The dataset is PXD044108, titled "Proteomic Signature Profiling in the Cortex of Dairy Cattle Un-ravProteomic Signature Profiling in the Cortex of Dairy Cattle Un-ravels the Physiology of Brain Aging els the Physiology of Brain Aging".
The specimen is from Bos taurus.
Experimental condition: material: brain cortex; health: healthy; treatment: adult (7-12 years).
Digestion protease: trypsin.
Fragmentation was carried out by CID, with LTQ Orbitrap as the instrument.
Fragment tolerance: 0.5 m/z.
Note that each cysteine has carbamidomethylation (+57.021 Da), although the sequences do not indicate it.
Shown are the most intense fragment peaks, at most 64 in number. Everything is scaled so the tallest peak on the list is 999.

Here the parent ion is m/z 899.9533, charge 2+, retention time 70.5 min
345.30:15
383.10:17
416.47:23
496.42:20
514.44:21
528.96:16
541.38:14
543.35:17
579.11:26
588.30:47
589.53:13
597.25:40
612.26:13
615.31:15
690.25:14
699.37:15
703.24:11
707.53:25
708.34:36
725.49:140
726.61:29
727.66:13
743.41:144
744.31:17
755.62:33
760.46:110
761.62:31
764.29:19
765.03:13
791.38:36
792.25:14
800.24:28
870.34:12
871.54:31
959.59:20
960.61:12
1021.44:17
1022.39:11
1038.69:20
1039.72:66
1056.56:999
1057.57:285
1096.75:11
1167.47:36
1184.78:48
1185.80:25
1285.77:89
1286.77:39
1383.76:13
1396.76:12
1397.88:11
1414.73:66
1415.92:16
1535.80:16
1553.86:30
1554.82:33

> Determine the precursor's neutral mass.
The m/z less the proton mass (1.00728), all multiplied by 2, is 1797.892 Da.

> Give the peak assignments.
1056.56,y11
1057.57,y11 iso1
743.41,b7
725.49,b7-H2O
760.46,y8
1285.77,y13
1039.72,b10
1414.73,y14
1184.78,y12
588.30,y6
597.25,b6-H2O
1286.77,y13 iso1
1554.82,b16 iso1
755.62,y15-H2O 2+
761.62,y8 iso1
871.54,y9-NH3
1553.86,b16
800.24,y16 2+
1185.80,y12 iso1
416.47,y4
1038.69,y11-H2O
959.59,y10
744.31,b7 iso1
1415.92,y14 iso1
960.61,y10 iso1

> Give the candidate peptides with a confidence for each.
TVAIETQPAQGDGDAVAR, firm

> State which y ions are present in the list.
y4, y6, y8, y10, y11, y12, y13, y14 and y16.

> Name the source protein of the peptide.
Microtubule associated protein 6 (MAP6, E1B919), residues 58 to 75.

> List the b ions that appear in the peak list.
b7, b10 and b16.

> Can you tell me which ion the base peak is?
m/z 1056.56 represents y11, namely the last 11 residues (PAQGDGDAVAR), charge 1+.